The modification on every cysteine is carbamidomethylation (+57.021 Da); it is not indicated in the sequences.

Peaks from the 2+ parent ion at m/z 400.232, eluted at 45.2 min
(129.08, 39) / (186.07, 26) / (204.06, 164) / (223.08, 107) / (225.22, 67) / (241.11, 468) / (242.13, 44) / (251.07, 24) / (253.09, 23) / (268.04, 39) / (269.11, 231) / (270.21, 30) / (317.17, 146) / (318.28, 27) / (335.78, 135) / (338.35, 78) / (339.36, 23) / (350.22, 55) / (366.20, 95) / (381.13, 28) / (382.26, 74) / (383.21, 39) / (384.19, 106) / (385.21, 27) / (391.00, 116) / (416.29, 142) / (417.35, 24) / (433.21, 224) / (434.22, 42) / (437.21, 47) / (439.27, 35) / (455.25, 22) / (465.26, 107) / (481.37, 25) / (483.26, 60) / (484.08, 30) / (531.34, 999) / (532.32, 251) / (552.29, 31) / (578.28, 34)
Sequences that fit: {"(+26)-ELDVLGK": "60%"}
Neutral mass: 798.449 Da
Marked peaks: 129.08 (y1-18); 204.06 (y2); 241.11 (a2); 251.07 (b2-18); 269.11 (b2); 317.17 (y3); 366.20 (b3-18); 384.19 (b3); 385.21 (b3 isotope); 416.29 (y4); 417.35 (y4 isotope); 455.25 (a4); 465.26 (b4-18); 483.26 (b4); 531.34 (y5); 532.32 (y5 isotope); 578.28 (b5-18)

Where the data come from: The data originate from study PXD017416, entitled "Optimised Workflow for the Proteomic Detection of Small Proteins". Species: Bacillus subtilis subsp. subtilis str. 168. The sample: strain: 168 trp+; material: cells (intracellular proteins); extract: Lys-C digest; method: LTQ Orbitrap Elite, CID. Ion dissociation was performed by CID. Fragment m/z values are accurate only to about 0.5.